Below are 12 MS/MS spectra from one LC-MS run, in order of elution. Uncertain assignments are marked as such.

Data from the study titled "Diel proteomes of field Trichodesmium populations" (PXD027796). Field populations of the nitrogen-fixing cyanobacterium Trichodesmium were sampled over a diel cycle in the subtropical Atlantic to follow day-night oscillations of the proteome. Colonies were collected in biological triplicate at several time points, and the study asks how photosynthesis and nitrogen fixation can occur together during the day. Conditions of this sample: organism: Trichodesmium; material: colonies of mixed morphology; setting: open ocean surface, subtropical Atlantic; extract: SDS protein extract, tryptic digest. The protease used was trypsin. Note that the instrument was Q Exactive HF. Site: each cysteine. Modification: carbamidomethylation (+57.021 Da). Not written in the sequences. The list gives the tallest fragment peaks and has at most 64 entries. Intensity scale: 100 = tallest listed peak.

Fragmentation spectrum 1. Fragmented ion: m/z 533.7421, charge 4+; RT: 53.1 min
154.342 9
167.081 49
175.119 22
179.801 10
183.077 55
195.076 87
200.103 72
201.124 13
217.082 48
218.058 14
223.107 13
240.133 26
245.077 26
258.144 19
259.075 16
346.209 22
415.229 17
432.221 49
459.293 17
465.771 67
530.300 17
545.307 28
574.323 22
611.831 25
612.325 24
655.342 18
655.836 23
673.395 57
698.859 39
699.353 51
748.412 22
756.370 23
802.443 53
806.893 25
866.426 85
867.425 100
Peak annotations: no ion series assigned
Best hit: unassigned

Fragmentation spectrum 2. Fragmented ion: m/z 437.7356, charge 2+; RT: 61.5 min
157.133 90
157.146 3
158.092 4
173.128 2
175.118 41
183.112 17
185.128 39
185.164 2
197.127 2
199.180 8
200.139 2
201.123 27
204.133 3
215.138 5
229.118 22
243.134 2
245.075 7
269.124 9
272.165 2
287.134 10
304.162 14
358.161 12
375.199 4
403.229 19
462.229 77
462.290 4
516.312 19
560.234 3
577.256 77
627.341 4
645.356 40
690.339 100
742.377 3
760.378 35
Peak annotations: no ion series assigned
Best hit: unidentified

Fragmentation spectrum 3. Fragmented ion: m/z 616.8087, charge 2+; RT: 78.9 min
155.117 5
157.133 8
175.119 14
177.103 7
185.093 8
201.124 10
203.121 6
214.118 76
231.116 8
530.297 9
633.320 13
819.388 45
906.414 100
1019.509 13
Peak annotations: 175.119 [y1]; 819.388 [y7]; 906.414 [y8]; 1019.509 [y9]; 214.118 [b2]; 201.124 [internal LS]
Best hit: VNLSSLEEGD[+14.0157]R, probability 15%; or VNLSSLEE[+14.0157]GDR, probability 10%; or VNLSSLE[+14.0157]EGDR, probability 10%
The site of the modification is ambiguous.

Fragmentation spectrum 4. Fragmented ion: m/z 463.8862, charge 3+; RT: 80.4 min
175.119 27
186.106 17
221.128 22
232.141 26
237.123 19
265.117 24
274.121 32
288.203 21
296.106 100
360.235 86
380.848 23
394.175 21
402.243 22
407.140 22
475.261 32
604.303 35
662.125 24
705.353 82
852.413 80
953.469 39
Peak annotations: no ion series assigned
Best hit: unknown

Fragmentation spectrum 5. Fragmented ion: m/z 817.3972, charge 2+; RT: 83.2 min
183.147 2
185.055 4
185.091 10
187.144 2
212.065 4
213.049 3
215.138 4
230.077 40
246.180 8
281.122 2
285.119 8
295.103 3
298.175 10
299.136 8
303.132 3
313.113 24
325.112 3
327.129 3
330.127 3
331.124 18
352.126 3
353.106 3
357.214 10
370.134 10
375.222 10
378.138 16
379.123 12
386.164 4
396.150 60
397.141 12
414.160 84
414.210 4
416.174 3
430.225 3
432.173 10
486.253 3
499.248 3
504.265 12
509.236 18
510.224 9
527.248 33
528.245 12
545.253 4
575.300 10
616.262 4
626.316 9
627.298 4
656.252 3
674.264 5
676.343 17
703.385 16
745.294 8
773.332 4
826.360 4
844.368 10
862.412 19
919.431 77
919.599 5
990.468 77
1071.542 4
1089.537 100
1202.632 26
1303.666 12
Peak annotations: no ion series assigned
Best hit: unknown

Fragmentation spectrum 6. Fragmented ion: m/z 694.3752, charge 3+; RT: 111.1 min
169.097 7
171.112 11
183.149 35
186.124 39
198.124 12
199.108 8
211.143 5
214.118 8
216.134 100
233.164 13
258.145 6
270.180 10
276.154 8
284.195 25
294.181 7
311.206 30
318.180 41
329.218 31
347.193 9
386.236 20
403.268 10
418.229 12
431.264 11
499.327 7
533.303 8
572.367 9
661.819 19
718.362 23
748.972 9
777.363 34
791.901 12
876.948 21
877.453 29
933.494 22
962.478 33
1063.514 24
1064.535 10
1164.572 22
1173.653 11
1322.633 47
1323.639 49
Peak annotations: no ion series assigned
Best hit: no peptide assigned

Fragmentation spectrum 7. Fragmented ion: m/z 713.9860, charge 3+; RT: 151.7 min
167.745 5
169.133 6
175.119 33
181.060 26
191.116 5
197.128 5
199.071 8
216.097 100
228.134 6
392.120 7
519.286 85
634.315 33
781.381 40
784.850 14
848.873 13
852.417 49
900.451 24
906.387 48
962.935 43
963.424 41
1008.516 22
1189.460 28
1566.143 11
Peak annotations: 175.119 [y1]; 519.286 [y5]; 634.315 [y6]; 781.381 [y7]; 852.417 [y8]; 1008.516 [y10]; 848.873 [y16++]; 906.387 [y17++]; 962.935 [y18++]; 216.097 [b2]; 1189.460 [b11]; 199.071 [b2-NH3]; 228.134 [internal GVA]
Best hit: SQIDESSFTDGVAFDGSSIR + a sodium ion in place of a proton (+21.982 Da) (site open), probability 90%

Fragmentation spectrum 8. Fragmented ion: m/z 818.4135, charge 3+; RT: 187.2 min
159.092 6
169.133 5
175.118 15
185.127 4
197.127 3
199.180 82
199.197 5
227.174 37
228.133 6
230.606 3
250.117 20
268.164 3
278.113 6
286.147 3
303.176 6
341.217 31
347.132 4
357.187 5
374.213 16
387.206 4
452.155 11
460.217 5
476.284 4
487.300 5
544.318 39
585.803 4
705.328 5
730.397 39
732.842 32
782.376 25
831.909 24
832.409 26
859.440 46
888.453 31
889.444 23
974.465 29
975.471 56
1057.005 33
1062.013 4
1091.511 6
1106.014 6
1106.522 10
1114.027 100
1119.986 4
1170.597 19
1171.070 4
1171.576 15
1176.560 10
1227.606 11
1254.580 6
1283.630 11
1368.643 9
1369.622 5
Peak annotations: 175.118 [y1]; 303.176 [y3]; 374.213 [y4]; 487.300 [y5]; 544.318 [y6]; 730.397 [y7]; 859.440 [y8]; 975.471 [y19++]; 1057.005 [y20++]; 1114.027 [y21++]; 227.174 [b2]; 341.217 [b3]; 286.147 [y3-NH3]; 357.187 [y4-NH3]; 1091.511 [y10-H2O]; 199.180 [a2]; 185.127 [internal IA]; 228.133 [internal IN]; 250.117 [internal NY-CO]; 268.164 [internal GPL]; 278.113 [internal NY]; 159.092 [W immonium]
Best hit: LINYCLVVGGTGPLDEWGIAGAR and a sodium ion in place of a proton (+21.982 Da), position not fixed by the fragments, probability 90%

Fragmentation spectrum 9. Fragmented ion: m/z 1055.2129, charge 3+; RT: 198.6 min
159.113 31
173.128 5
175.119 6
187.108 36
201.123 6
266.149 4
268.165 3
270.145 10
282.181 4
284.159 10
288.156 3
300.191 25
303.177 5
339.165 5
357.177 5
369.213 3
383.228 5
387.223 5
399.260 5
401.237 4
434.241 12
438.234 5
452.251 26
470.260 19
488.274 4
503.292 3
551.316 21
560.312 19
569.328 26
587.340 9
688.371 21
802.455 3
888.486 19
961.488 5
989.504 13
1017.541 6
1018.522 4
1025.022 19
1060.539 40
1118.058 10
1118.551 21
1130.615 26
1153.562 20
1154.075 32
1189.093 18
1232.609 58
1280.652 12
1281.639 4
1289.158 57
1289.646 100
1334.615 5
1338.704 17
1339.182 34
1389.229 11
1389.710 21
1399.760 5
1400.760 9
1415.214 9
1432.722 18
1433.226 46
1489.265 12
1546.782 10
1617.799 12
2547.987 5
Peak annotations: no ion series assigned
Best hit: no reliable match

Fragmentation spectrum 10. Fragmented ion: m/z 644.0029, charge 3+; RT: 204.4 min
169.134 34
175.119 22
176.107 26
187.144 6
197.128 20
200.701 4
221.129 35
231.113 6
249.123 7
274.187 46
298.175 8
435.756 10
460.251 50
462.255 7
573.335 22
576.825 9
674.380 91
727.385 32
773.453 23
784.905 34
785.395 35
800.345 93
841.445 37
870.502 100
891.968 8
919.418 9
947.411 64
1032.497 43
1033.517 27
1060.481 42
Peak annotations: 175.119 [y1]; 274.187 [y2]; 460.251 [y4]; 573.335 [y5]; 674.380 [y6]; 773.453 [y7]; 870.502 [y8]; 435.756 [y8++]; 727.385 [y13++]; 784.905 [y14++]; 841.445 [y15++]; 891.968 [y16++]; 249.123 [b2]; 800.345 [b7]; 947.411 [b8]; 231.113 [b2-H2O]; 221.129 [a2]; 919.418 [a8]; 169.134 [internal PV-CO]; 197.128 [internal PV]; 298.175 [internal PVT]
Best hit: FTIDVSDFIPVTLGEVR with a sodium ion in place of a proton (+21.982 Da) (unlocalised), probability 90%

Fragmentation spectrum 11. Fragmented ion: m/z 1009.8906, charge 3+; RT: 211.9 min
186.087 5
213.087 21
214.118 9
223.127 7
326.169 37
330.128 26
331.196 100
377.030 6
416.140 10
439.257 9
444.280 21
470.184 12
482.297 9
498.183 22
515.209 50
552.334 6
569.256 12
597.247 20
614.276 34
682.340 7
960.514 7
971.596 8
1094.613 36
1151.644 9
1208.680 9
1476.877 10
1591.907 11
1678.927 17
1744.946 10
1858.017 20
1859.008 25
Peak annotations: 331.196 [y3]; 444.280 [y4]; 1476.877 [y14]; 1591.907 [y15]; 1678.927 [y16]; 1094.613 [y21++]; 330.128 [b3]; 515.209 [b5]; 614.276 [b6]; 498.183 [b5-NH3]; 597.247 [b6-NH3]; 186.087 [internal AN]; 213.087 [internal PD]; 214.118 [internal NV]; 326.169 [internal IPD]; 416.140 [internal DDAN]; 439.257 [internal IIPD]
Best hit: VDDANVIIPDILASN[+0.9840]GVIHVIDSVIIPSK, probability 75%

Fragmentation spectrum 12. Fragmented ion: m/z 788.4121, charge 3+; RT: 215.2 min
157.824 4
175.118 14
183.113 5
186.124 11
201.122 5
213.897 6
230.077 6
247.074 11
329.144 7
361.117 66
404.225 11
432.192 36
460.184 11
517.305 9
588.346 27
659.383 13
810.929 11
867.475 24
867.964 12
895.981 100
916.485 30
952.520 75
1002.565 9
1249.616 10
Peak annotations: 175.118 [y1]; 404.225 [y4]; 517.305 [y5]; 588.346 [y6]; 659.383 [y7]; 916.485 [y9]; 810.929 [y15++]; 867.475 [y16++]; 895.981 [y17++]; 952.520 [y18++]; 247.074 [b2]; 361.117 [b3]; 460.184 [b4]; 1249.616 [b11]; 432.192 [a4]; 230.077 [internal DN]; 329.144 [internal DNV]
Best hit: MDNVIGLEIIEVVEQAAIASAR and a sodium ion in place of a proton (+21.982 Da), position not fixed by the fragments, probability 90%